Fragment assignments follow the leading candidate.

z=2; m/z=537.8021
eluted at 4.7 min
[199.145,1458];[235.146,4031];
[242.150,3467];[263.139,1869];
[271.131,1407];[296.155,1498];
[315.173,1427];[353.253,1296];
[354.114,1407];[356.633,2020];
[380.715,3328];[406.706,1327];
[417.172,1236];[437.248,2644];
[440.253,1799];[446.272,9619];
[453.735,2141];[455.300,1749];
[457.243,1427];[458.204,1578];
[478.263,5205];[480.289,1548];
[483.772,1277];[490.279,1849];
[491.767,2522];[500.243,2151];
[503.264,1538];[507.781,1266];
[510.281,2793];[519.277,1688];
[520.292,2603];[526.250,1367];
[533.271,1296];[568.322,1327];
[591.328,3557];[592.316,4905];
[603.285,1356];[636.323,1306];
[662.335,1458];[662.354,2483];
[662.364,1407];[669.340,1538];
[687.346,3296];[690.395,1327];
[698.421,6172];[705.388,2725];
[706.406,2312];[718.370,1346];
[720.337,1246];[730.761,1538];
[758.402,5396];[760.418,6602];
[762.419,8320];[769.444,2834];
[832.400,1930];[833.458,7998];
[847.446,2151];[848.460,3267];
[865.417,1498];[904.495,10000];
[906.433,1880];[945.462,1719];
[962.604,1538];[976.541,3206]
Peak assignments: 592.32 y5, 762.42 y7, 833.46 y8, 904.50 y9, 242.15 b3, 698.42 y7-CH4SO
Best match: VAAAGINM[Oxidation]IAK (99%)
Formula: C46H83N13O14S
Theoretical neutral mass: 1073.5903 Da
Precursor error: -0.6 ppm
Bond coverage: 4 of 10
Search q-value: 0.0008
From protein: H+transporting two-sector ATPase C subunit (Cthe_2263, A3DHN6)
Order not fixed by the main ion series: V1-A2, G5-I6, N7-K11

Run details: In terms of species, the sample is from Acetivibrio thermocellus DSM 2360. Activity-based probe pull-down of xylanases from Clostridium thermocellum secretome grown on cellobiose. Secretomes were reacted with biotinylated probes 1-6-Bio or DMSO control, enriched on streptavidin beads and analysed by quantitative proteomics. Recorded for this sample: strain: DSM 2360; material: secretome; medium: MTC medium with cellobiose. For digestion, trypsin was used. Which instrument? timsTOF HT.